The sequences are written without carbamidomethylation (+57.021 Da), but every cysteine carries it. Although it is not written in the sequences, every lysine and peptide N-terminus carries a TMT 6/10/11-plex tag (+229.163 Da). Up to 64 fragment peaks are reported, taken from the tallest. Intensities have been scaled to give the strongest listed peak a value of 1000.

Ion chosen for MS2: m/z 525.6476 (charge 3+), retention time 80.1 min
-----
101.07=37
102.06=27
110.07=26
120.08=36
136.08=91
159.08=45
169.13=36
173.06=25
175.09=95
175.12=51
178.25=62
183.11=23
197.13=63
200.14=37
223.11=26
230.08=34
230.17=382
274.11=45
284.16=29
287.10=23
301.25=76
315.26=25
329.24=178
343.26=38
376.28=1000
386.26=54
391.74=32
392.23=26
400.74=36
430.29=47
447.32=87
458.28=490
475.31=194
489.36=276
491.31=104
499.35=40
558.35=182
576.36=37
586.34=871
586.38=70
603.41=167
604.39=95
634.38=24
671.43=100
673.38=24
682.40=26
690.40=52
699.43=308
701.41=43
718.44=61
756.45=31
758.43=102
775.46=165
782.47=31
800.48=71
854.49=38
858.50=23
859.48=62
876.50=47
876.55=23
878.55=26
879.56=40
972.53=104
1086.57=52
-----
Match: VEQLTGDNLK
Reliability: 99%
Other possibilities: none close
Molecular formula: C63[13C]8H121N15[15N]2O22
Theoretical neutral mass: 1573.9081 Da
Bond coverage: 9 of 9
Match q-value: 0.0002
Protein match: Cell shape-determining protein MreC (Dhaf_4350, B8FVF3)
Species: Desulfitobacterium hafniense
Observed mass: 1573.921 Da
Order taken from the database: none
Assignments:
-----
101.07=37 immonium Q
102.06=27 immonium E
110.07=26 ?
120.08=36 ?
136.08=91 ?
159.08=45 int TG
169.13=36 ?
173.06=25 int GD
175.09=95 ?
175.12=51 ?
178.25=62 ?
183.11=23 ?
197.13=63 ?
200.14=37 ?
223.11=26 ?
230.08=34 int DN
230.17=382 whole tag
274.11=45 int TGD
284.16=29 ?
287.10=23 int GDN
301.25=76 a1
315.26=25 ?
329.24=178 b1
343.26=38 ?
376.28=1000 y1
386.26=54 ?
391.74=32 ?
392.23=26 ?
400.74=36 ?
430.29=47 a2
447.32=87 ?
458.28=490 b2
475.31=194 ?
489.36=276 y2
491.31=104 ?
499.35=40 ?
558.35=182 a3
576.36=37 ?
586.34=871 b3
586.38=70 y3-NH3
603.41=167 y3
604.39=95 ?
634.38=24 ?
671.43=100 a4
673.38=24 ?
682.40=26 b4-NH3
690.40=52 ?
699.43=308 b4
701.41=43 y4-NH3
718.44=61 y4
756.45=31 ?
758.43=102 y5-NH3
775.46=165 y5
782.47=31 b5-H2O
800.48=71 b5
854.49=38 ?
858.50=23 y6-H2O
859.48=62 y6-NH3
876.50=47 y6
876.55=23 ?
878.55=26 ?
879.56=40 ?
972.53=104 b7
1086.57=52 b8
-----

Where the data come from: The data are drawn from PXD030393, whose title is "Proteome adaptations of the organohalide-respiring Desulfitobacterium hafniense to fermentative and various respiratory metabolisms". Origin (species): Desulfitobacterium hafniense DCB-2. Experimental condition: strain: DCB-2; material: cells; extract: OFF-Gel peptide fraction; fraction: 01. Cleaved with trypsin. Fragmentation: HCD; instrument: Orbitrap Fusion Lumos.